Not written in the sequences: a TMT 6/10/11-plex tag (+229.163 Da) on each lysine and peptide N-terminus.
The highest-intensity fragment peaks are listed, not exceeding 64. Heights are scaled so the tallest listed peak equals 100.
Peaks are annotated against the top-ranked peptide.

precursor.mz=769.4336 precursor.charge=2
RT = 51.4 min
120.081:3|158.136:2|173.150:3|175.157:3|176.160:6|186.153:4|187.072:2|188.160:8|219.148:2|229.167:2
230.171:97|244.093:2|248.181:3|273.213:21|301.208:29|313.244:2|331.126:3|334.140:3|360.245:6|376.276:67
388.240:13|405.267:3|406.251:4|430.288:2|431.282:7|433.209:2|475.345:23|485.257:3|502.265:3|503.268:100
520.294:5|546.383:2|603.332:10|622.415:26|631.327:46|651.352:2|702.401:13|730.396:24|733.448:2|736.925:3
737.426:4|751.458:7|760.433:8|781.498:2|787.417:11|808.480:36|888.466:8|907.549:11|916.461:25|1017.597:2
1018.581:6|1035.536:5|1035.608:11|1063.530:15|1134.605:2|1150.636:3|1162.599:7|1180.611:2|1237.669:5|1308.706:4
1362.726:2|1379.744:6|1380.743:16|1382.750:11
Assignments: y1 +K 376.276; y2 +V 475.345; y3 +F 622.415; y4 +E 751.458; y5 +G 808.480; y6 +V 907.549; y7 +Q 1035.608; y8 +D 1150.636; y9 +S 1237.669; b1 +A 301.208; b2 +S 388.240; b3 +D 503.268; b4 +Q 631.327; b5 +V 730.396; b6 +G 787.417; b7 +E 916.461; b8 +F 1063.530; b9 +V 1162.599; y4-H2O 733.448; y7-H2O 1017.597; y7-NH3 1018.581; b3-H2O 485.257; a1 273.213; a2 360.245; a4 603.332; a5 702.401; a7 888.466; a8 1035.536; a9 1134.605; precursor-H2O++ 760.433; int. GE 187.072; int. DQ 244.093; int. SDQ 331.126; int. GEF 334.140; int. VGEF 433.209; imm. F 120.081; cleaved tag 230.171
Candidate: ASDQVGEFVK
How sure: 99%
Modifications: only the fixed ones
Elemental formula: C63[13C]8H114N14[15N]2O21
Error: -1.8 ppm
Explained intensity: 86%
Backbone bonds with an ion: 9 of 9
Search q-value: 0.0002
Protein match: Adenylosuccinate lyase (Adsl, Q95SP9)
Protein positions: 448-457
Species: Drosophila melanogaster
Stretches of unproven order: none

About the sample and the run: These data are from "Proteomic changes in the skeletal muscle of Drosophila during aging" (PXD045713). Origin (species): Drosophila melanogaster. Experimental condition: run type: fraction series; strain: w1118; material: thorax (skeletal muscle), male; mixed conditions: age 1 week and 8 weeks; fraction: 11. Proteins were proteolysed with trypsin. Spectra were recorded on Orbitrap Fusion using HCD fragmentation.